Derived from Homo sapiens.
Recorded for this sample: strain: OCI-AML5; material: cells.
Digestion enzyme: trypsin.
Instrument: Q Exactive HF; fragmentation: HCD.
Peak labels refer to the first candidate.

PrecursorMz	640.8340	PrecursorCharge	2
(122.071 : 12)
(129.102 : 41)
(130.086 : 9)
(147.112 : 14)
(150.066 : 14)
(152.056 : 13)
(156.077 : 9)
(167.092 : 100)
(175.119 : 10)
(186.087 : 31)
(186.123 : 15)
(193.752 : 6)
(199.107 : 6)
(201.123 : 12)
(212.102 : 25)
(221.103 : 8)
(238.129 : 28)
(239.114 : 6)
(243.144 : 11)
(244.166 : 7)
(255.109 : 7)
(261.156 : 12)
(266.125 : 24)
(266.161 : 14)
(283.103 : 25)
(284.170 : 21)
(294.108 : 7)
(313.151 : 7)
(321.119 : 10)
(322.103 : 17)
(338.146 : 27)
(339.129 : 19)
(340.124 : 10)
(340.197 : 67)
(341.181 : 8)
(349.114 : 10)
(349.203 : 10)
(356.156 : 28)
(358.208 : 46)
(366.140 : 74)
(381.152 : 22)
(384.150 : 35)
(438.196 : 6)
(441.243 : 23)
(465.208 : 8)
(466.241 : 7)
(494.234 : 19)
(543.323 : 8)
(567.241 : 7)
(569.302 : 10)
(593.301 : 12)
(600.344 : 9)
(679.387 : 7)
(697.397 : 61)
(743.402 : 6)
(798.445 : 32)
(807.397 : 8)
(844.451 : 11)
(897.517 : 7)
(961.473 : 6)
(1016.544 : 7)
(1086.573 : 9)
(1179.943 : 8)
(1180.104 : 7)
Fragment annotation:
y1 +K: 147.112
y2 +H: 284.170
y10: 1086.573
b2 +(+57.02)-HA: 266.125
b3 +D: 381.152
b4 +I: 494.234
b5 +V: 593.301
y1-18: 129.102
y1-17: 130.086
y2-18: 266.161
y5-18: 569.302
a1: 167.092
a2: 238.129
a4: 466.241
Proposed peptide: (+57.02)-HADIVTTTTHK, probability 45%; or H(+57.02)ADIVTTTTHK, probability 45%
These differ only in where the modification sits.
From protein: Serine hydroxymethyltransferase, mitochondrial (SHMT2, P34897)
Organism: Homo sapiens
Measured neutral mass: 1279.653 Da